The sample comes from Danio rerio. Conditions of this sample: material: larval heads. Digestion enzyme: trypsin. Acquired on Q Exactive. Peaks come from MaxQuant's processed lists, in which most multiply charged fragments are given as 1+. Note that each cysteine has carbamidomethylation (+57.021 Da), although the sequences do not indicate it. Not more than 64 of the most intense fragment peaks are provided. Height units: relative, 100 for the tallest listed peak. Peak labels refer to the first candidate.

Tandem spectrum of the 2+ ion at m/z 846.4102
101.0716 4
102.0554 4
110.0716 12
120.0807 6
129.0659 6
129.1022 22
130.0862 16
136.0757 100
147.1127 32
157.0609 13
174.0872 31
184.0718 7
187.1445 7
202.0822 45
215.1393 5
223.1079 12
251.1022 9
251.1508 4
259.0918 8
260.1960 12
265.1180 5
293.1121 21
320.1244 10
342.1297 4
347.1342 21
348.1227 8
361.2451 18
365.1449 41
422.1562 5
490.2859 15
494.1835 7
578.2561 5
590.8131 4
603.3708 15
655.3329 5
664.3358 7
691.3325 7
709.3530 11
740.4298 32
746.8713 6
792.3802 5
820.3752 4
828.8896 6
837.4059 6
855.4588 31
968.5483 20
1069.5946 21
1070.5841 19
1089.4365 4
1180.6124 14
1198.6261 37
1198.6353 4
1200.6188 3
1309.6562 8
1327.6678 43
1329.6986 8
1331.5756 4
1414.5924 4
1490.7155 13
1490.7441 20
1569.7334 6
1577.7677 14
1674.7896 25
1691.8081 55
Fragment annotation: 147.1127 y1 +K; 260.1960 y2 +L; 361.2451 y3 +T; 490.2859 y4 +E; 603.3708 y5 +L; 740.4298 y6 +H; 855.4588 y7 +D; 968.5483 y8 +L; 1069.5946 y9 +T; 1198.6353 y10 +E; 1327.6678 y11 +E; 664.3358 y11++; 1490.7441 y12 +Y; 1577.7677 y13 +S; 202.0822 b2 +NS; 365.1449 b3 +Y; 494.1835 b4 +E; 1089.4365 b9; 1331.5756 b11 +LE; 129.1022 y1-H2O; 130.0862 y1-NH3; 1180.6124 y10-H2O; 590.8131 y10-H2O++; 1309.6562 y11-H2O; 655.3329 y11-H2O++; 184.0718 b2-H2O; 347.1342 b3-H2O; 348.1227 b3-NH3; 1414.5924 b12-H2O; 174.0872 a2; 837.4059 parent-H2O++; 1691.8081 parent; 187.1445 int(TL-CO); 215.1393 int(TL); 223.1079 int(SY-CO); 251.1022 int(SY); 251.1508 int(HL); 259.0918 int(EE); 265.1180 int(YE-CO); 293.1121 int(YE); 422.1562 int(YEE); 102.0554 E immonium; 110.0716 H immonium; 136.0757 Y immonium
Rank 1: NSYEETLDHLETLK, 0.50; alternatively NSYEETLDHLETIK, 0.50
Observed mass: 1690.806 Da